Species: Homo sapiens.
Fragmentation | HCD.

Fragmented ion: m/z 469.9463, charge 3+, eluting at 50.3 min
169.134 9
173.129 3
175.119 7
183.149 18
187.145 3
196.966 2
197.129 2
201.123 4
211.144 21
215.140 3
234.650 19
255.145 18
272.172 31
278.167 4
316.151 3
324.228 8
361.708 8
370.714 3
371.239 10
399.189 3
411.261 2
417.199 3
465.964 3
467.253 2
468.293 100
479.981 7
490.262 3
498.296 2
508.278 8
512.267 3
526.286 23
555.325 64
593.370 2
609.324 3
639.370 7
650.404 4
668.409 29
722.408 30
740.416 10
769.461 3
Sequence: PLLSDLTLSPVPR
Confidence: 99%
Molecular formula: C64H110N16O19; Mass error: +2.7 ppm; Explained intensity: 92%; Bond coverage: 11 of 12; Organism: Homo sapiens; Neutral mass: 1406.817 Da
Fragment annotation:
- 468.293: y4
- 555.325: y5
- 272.172: y2
- 722.408: b7-H2O
- 668.409: y6
- 526.286: b5
- 211.144: b2
- 234.650: y4++
- 255.145: y2-NH3
- 183.149: a2
- 740.416: b7
- 371.239: y3
- 169.134: int(PV-CO)
- 324.228: b3
- 508.278: b5-H2O
- 175.119: y1
- 639.370: b6
- 201.123: int(LS)
- 278.167: y5++
- 650.404: y6-H2O
- 417.199: int(SDLT)
- 316.151: int(LSD)
- 173.129: int(LS-CO)
- 215.140: int(LT)
- 187.145: int(LT-CO)
- 769.461: y7
- 498.296: a5
- 411.261: b4
- 197.129: int(PV)